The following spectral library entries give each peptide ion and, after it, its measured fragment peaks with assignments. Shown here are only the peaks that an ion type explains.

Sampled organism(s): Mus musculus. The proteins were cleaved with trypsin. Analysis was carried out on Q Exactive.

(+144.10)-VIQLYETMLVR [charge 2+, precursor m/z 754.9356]
101.0710	231	imm Q
102.0550	144	imm E
104.0530	292	imm M
136.0760	638	imm Y
145.1080	962	whole tag
158.0920	193	y1-NH3
175.1190	999	y1
216.1820	172	a1
244.1770	276	b1
357.2610	123	b2
485.3210	263	b3
619.3590	195	y5
911.4670	291	y7
1024.5570	254	y8
1135.5840	127	y9-NH3
1152.6050	176	y9
1265.6990	345	y10
Match confidence: 0.99

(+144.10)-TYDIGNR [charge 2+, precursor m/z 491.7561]
112.0870	56	imm R-NH3
136.0760	107	imm Y
145.1080	180	whole tag
158.0920	127	y1-NH3
172.0720	26	internal GN
175.1190	430	y1
218.1610	232	a1
246.1570	166	b1
272.1350	101	y2-NH3
279.0970	30	internal YD
289.1620	68	y2
329.1570	126	y3-NH3
346.1830	110	y3
381.2250	23	a2
409.2190	41	b2
442.2390	108	y4-NH3
459.2670	999	y4
483.2440	24	precursor-NH3²⁺
496.2510	40	a3
524.2480	551	b3
557.2680	41	y5-NH3
574.2940	131	y5
637.3320	49	b4
720.3310	26	y6-NH3
737.3580	279	y6
Match confidence: 0.99

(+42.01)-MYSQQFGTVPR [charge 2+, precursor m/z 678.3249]
101.0710	62	imm Q
104.0530	30	imm M
120.0810	67	imm F
136.0760	999	imm Y
146.0630	48	a1
158.0920	43	y1-NH3
174.0580	36	b1
175.1190	294	y1
216.0980	111	internal SQ
223.1080	84	internal YS-CO
233.0920	80	internal YS-H2O
251.1030	72	internal YS
255.1450	242	y2-NH3
257.1240	59	internal QQ
272.1720	573	y2
337.1220	159	b2
344.1560	66	internal SQQ
361.1500	73	internal YSQ-H2O
371.2400	123	y3
379.1610	52	internal YSQ
406.1430	63	b3-H2O
424.1530	49	b3
457.7460	43	y8-H2O²⁺
472.2880	70	y4
511.2990	30	y5-H2O
529.3090	401	y5
658.3670	32	y6-H2O
676.3780	450	y6
786.4250	57	y7-H2O
787.4110	93	y7-NH3
804.4370	385	y7
915.4690	104	y8-NH3
932.4950	160	y8
1001.5150	34	y9-H2O
1002.5010	44	y9-NH3
1019.5270	264	y9
1182.5900	51	y10
Match confidence: 0.99

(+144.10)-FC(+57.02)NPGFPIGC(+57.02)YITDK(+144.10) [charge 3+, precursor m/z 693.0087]
120.0810	700	imm F
136.0760	393	imm Y
145.1080	211	whole tag
183.1490	636	internal PI-CO
211.1440	170	internal PI
218.0590	122	internal GC(+57.02)
268.1650	193	internal PIG
291.2140	939	y1
292.1780	97	b1
381.1220	89	internal GC(+57.02)Y
406.2410	253	y2
452.2080	182	b2
507.2890	754	y3
538.2570	108	a3
566.2510	999	b3
620.3730	357	y4
663.3040	124	b4
703.3010	91	b5-NH3
720.3260	941	b5
783.4360	213	y5
839.3990	484	a6
867.3940	600	b6
943.4650	107	y6
1000.4880	452	y7
1113.5710	83	y8
1210.6310	120	y9
Match confidence: 0.99